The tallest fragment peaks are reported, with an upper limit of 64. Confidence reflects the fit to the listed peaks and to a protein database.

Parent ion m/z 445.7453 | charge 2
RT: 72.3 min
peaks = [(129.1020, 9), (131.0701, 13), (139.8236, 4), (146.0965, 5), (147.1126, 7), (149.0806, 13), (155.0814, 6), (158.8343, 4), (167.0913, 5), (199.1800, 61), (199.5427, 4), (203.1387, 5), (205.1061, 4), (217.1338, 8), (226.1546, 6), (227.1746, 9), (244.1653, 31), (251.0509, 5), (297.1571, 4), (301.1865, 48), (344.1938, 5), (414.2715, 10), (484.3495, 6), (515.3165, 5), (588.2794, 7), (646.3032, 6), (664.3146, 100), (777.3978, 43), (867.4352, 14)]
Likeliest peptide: IIC[+45.9877]TLGPK (confidence 99%)
Modifications: methylthio (MMTS) blocking on C3
Monoisotopic mass: 889.4765 Da
Share of listed intensity explained: 78%
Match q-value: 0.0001
Measured neutral mass: 889.476 Da
Stretches of unproven order: none
Labelled peaks: y6 at 664.31 | a2 at 199.18 | y3 at 301.19 | y7 at 777.40 | y2 at 244.17 | y4 at 414.27 | b2 at 227.17 | y1-18 at 129.10 | y1 at 147.11 | int. GP at 155.08 | y6-18 at 646.30 | y2-18 at 226.15 | y5 at 515.32 | int. C[+45.9877]T at 251.05

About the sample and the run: This sample is of Marchantia polymorpha origin. Protease: trypsin. The instrument in this experiment was Orbitrap Exploris 480; ions were fragmented by HCD.